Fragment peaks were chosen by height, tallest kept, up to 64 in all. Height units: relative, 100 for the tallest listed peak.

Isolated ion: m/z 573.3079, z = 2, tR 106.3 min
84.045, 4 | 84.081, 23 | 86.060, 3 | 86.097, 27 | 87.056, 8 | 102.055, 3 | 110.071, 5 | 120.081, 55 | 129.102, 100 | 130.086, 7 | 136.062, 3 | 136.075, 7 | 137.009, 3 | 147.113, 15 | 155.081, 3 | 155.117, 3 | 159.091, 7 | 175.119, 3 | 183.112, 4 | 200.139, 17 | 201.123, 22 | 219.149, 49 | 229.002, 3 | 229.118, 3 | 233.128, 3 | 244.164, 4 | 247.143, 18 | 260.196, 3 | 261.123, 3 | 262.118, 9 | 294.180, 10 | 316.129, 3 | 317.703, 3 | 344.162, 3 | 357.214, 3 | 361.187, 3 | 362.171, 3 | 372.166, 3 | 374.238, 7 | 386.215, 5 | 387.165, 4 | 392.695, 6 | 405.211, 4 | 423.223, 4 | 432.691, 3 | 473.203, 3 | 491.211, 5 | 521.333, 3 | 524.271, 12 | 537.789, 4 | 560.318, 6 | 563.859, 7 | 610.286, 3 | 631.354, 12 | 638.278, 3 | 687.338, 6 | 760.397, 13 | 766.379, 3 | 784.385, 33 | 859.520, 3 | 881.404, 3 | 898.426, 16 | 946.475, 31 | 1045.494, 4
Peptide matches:
1) AKWEAWNLK, 99%
PTMs: none | Chemical formula: C55H80N14O13 | Precursor mass error: -1.5 ppm | Explained intensity: 47% | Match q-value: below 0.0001
Marked peaks: 84.045 = imm E-H2O | 84.081 = imm K-NH3 | 86.097 = imm L/I | 87.056 = imm N | 102.055 = imm E | 129.102 = y1-H2O | 130.086 = y1-NH3 | 147.113 = y1 | 159.091 = imm W | 183.112 = b2-NH3 | 200.139 = b2 | 260.196 = y2 | 357.214 = y3-NH3 | 372.166 = internal-AWN | 374.238 = y3 | 386.215 = b3 | 387.165 = internal-WEA | 537.789 = y8++ | 560.318 = y4 | 631.354 = y5 | 760.397 = y6 | 946.475 = y7

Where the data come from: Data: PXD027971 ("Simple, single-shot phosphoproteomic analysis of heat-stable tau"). The study's record names Macaca mulatta and Rattus norvegicus. The sample: material: dorsolateral prefrontal cortex; time: 25.3 years of age; age group: aged; extract: heat-stable fraction, total lysate (unenriched). The sample was digested using trypsin. Mass spectrometer used: Q Exactive.